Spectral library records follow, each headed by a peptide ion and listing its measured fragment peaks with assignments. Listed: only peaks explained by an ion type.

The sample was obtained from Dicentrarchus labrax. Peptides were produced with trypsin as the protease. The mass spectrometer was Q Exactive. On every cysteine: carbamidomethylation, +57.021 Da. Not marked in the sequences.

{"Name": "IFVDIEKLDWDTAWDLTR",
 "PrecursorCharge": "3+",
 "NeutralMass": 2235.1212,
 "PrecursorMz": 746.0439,
 "productMz": [159.091, 175.119, 201.123, 215.102, 215.139, 219.149, 229.118, 233.164, 240.133, 243.133, 247.143, 258.144, 261.159, 276.166, 302.113, 328.186, 357.212, 358.159, 362.170, 371.227, 389.249, 457.228, 475.254, 484.312, 486.255, 504.276, 690.355, 760.377, 761.391, 862.439, 881.441, 938.955, 959.457, 977.466, 988.489, 1062.022, 1073.586, 1163.545, 1260.556, 1278.573, 1373.646, 1391.656, 1519.749, 1648.792],
 "int": [20.9, 16.2, 16.4, 6.2, 5.9, 10.5, 9.6, 100.0, 26.3, 7.3, 5.3, 7.8, 59.1, 7.3, 5.6, 9.9, 4.5, 7.1, 12.9, 7.9, 36.1, 8.2, 8.3, 4.3, 5.6, 26.9, 48.1, 10.8, 29.3, 43.1, 5.2, 7.7, 4.1, 33.4, 11.2, 4.0, 5.1, 36.8, 5.3, 48.3, 3.8, 42.2, 10.1, 4.9],
 "ion": ["immonium W", "y1", "internal-DI-CO", "internal-VD", "internal-LT", "internal-FV-CO", "internal-DI", "a2", "internal-EK-H2O", "internal-IE", "internal-FV", "internal-EK", "b2", "y2", "internal-DW", "internal-VDI", "internal-KLD", "internal-DIE", "internal-FVD", "internal-IEK", "y3", "internal-VDIE", "b4", "internal-IEKL", "internal-DIEK", "y4", "y5", "y12^2", "y6", "y7", "y14^2", "y15^2", "y8-H2O", "y8", "y16^2", "y17^2", "b9", "y9", "y10-H2O", "y10", "y11-H2O", "y11", "y12", "y13"]}
Match confidence: strong